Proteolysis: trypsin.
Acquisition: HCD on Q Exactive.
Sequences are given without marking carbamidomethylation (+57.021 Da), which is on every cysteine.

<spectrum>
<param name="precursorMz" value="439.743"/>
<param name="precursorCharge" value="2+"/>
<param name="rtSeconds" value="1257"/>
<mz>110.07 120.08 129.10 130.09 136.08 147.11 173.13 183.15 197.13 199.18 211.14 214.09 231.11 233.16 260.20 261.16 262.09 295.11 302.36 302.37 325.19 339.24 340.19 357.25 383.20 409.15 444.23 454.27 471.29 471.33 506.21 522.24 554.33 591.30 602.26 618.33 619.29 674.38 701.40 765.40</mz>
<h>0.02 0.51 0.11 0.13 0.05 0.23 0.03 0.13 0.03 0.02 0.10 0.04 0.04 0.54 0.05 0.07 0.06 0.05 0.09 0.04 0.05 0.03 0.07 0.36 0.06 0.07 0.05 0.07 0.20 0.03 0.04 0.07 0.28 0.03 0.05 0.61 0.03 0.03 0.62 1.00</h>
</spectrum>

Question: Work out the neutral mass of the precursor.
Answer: Multiplying (m/z − 1.00728) by 2 gives a neutral mass of 877.471 Da.

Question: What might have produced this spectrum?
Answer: IFM[Oxidation]NPIK
Confidence: 99%

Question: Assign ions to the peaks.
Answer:
mz,ion
120.08,immonium F
129.10,y1-18
130.09,y1-17
147.11,y1
183.15,PI-28 internal
211.14,PI internal
233.16,a2
260.20,y2
261.16,b2
262.09,M[Oxidation]N internal
295.11,FM[Oxidation] internal
325.19,NPI internal
339.24,y3-18
357.25,y3
383.20,y6^2+
409.15,FM[Oxidation]N internal
454.27,y4-17
471.29,y4
506.21,FM[Oxidation]NP internal
522.24,b4
554.33,y5-64
591.30,a5
602.26,b5-17
618.33,y5
619.29,b5
701.40,y6-64
765.40,y6

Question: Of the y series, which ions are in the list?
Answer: y1, y2, y3, y4, y5 and y6.

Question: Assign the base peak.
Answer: m/z 765.40: y6, the last 6 residues (FMNPIK), charge 1+.